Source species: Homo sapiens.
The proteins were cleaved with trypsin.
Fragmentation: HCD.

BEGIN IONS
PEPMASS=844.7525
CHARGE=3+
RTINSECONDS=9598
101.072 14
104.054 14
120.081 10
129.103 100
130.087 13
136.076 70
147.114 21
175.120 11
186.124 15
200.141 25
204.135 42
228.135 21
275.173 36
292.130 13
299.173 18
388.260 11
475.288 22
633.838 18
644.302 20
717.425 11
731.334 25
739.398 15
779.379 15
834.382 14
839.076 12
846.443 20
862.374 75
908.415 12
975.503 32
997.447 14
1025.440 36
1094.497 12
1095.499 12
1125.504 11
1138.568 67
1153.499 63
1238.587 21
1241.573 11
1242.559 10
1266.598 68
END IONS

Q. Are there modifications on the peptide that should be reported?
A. Yes: deamidation on Q17.

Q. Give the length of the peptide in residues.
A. 22 residues in total.

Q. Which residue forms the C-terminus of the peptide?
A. K (lysine).

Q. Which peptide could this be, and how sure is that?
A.
  SRAEAESMYQIKYEELQ(+0.98)SLAGK [near certain, 99%]

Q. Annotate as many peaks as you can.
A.
101.072  imm Q
104.054  imm M
129.103  y1-H2O
130.087  y1-NH3
136.076  imm Y
147.114  y1
186.124  y2-H2O
204.135  y2
275.173  y3
292.130  internal YQ
388.260  y4
475.288  y5
633.838  y11 2+
644.302  b6
717.425  y7
731.334  b7
779.379  b13 2+
834.382  a8
839.076  precursor-NH3 3+
862.374  b8
908.415  b15 2+
975.503  y9
997.447  a9
1025.440  b9
1125.504  a10
1138.568  y10
1153.499  b10

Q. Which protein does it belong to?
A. Keratin, type II cytoskeletal 8 (KRT8, P05787), residues 274 to 295.

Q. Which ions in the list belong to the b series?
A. b6, b7, b8, b9, b10, b13 and b15.

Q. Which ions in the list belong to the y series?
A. y1, y2, y3, y4, y5, y7, y9, y10 and y11.